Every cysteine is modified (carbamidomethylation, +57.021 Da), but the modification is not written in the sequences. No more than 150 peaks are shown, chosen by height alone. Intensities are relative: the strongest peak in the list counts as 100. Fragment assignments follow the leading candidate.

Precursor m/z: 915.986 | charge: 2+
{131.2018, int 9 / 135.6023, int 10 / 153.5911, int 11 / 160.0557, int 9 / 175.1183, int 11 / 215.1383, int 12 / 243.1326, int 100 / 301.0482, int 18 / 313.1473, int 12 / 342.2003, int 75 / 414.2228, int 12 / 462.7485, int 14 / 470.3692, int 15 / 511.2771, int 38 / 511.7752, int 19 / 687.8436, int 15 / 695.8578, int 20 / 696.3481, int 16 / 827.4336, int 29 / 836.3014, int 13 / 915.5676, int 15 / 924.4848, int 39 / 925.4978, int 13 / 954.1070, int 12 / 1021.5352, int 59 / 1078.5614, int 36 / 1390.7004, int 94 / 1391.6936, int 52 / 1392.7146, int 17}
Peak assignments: 175.12: y(1) +R, 827.43: y(8), 924.48: y(9) +P, 462.75: y(9)^2, 1021.54: y(10) +P, 511.28: y(10)^2, 1078.56: y(11) +G, 1390.70: y(14) +PTN, 695.86: y(14)^2, 243.13: b(2) +LE, 342.20: b(3) +V, 215.14: a(2), 313.15: int PTN, 511.78: y(10)^2 13C, 1391.69: y(14) 13C
Candidate: LEVVPTNGPPPPASQATR 0.90
Chemical formula: C80H131N23O26
Calculated monoisotopic mass: 1829.9636 Da
Backbone bonds with an ion: 8 of 17
From protein: Type 2 DNA topoisomerase 6 subunit B (top6B, A0A0K2GCK6)
Order not fixed by the main ion series: L1-E2, P5-N7, P11-T17

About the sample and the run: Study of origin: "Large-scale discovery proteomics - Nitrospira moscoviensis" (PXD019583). Sample source (organism): Nitrospira moscoviensis. The sample: run type: fraction series; strain: M-1; genome: NZ_CP011801.1; material: cells; medium: NOB mineral salts medium with nitrite; setting: membrane bioreactor, steady state; extract: soluble protein fraction, high pH reversed-phase fractionated; fraction: high pH fraction 4. The proteins were cleaved with trypsin. Instrument = Q Exactive.